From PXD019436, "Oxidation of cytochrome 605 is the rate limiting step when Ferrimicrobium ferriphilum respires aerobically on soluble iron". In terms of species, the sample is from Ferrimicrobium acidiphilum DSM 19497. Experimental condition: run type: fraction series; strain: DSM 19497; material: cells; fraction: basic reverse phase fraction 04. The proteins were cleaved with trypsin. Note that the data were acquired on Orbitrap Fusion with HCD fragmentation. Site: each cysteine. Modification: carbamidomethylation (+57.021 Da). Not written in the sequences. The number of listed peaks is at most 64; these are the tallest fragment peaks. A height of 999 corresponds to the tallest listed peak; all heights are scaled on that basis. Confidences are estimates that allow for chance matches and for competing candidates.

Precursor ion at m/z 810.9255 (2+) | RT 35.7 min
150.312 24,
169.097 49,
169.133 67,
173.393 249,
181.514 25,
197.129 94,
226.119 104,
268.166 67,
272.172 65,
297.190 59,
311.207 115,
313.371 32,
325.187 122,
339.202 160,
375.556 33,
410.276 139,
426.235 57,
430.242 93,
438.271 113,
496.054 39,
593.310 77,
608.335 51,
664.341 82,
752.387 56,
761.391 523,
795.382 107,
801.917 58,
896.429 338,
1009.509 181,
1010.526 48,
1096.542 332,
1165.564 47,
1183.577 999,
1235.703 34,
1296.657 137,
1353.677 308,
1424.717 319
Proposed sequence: VPAGISSLTMAYSAPR
Confidence in the match: 0.99
Modified residues: none; Calculated mass: 1619.8341 Da; Protein's organism: Ferrimicrobium acidiphilum; Order taken from the database: S13-A14, P15-R16
Labelled peaks: 169.097 is internal-PA | 169.133 is a_2 | 197.129 is b_2 | 226.119 is internal-PAG | 268.166 is b_3 | 272.172 is y_2 | 297.190 is a_4 | 325.187 is b_4 | 339.202 is internal-PAGI | 410.276 is a_5 | 426.235 is internal-PAGIS | 430.242 is y_4 | 438.271 is b_5 | 593.310 is y_5 | 664.341 is y_6 | 752.387 is y_15-H2O^2 | 761.391 is y_15^2 | 795.382 is y_7 | 801.917 is prec-H2O^2 | 896.429 is y_8 | 1009.509 is y_9 | 1010.526 is b_11-H2O | 1096.542 is y_10 | 1165.564 is y_11-H2O | 1183.577 is y_11 | 1296.657 is y_12 | 1353.677 is y_13 | 1424.717 is y_14